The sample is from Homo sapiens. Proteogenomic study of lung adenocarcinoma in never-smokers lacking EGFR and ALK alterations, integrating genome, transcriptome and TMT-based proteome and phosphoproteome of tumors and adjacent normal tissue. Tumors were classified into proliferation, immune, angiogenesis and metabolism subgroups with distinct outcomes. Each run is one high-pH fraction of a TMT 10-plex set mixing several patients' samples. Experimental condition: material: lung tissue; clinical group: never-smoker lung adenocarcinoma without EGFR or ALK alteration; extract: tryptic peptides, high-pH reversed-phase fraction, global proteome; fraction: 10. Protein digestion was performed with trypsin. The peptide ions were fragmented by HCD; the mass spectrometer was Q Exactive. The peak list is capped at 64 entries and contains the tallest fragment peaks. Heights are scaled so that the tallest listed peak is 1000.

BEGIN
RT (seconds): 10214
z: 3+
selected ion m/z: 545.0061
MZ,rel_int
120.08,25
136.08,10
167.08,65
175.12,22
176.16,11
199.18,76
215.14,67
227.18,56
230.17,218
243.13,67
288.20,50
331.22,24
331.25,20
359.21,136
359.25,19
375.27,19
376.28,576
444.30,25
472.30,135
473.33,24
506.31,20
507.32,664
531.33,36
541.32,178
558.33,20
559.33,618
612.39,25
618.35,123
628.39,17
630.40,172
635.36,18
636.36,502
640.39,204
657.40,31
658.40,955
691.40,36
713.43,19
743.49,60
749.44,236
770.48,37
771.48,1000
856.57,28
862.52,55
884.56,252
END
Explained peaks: y1 = 376.28, y2 = 507.32, y3 = 636.36, y4 = 749.44, y5 = 862.52, b1 = 359.21, b2 = 472.30, b3 = 559.33, b4 = 658.40, b5 = 771.48, b6 = 884.56, y1-NH3 = 359.25, y3-H2O = 618.35, b3-H2O = 541.32, b4-H2O = 640.39, a1 = 331.22, a2 = 444.30, a3 = 531.33, a4 = 630.40, a5 = 743.49, a6 = 856.57, int(LL-CO) = 199.18, int(LE-CO) = 215.14, int(LL) = 227.18, int(LE) = 243.13, tag ion = 230.17
Top hit: [TMT6plex]-ELSVLLLEMK[TMT6plex]
Estimated confidence: 0.99
Not ruled out: none in contention
Mods: a TMT 6/10/11-plex tag on the N-terminus and a TMT 6/10/11-plex tag on K10 | Elemental formula: C69[13C]8H135N13[15N]2O20S | Theoretical neutral mass: 1631.9938 Da | Matched intensity: 93% | Bond coverage: 9 of 9 | Taxon: Homo sapiens | Residues whose order the peaks leave open: none